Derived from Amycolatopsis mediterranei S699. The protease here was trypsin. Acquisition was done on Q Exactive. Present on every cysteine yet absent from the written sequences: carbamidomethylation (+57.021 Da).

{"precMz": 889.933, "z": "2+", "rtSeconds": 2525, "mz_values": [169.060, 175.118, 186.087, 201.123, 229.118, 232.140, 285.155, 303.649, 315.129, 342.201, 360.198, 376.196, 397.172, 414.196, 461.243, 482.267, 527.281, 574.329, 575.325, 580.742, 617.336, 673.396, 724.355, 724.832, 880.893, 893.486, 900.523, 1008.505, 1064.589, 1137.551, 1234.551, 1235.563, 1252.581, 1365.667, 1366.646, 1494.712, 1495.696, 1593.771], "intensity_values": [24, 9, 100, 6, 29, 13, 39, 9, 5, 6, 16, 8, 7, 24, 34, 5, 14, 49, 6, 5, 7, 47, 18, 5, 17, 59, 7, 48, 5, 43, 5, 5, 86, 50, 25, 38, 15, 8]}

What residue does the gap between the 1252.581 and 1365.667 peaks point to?
Spacing 113.086 -> leucine or isoleucine (L/I), residue mass 113.084.

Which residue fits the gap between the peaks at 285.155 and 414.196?
Gap 129.041: glutamate (E), residue mass 129.043.

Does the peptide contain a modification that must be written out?
No modifications to list.

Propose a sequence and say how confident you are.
{"GQVELDEDGYVLTQGR": "very strong"}

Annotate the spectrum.
186.087 b2
1252.581 y11
893.486 y8
1365.667 y12
574.329 y5
1008.505 y9
673.396 y6
1137.551 y10
285.155 b3
1494.712 y13
461.243 y4
229.118 internal VE
169.060 b2-NH3
414.196 b4
360.198 y3
527.281 b5
232.140 y2
175.118 y1
1593.771 y14
397.172 b4-NH3
201.123 internal VE-CO
342.201 internal VEL
1235.563 y11-NH3
1234.551 y11-H2O

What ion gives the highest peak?
The ion observed at m/z 186.087 is b2. It represents the first 2 residues (GQ), charge 1+.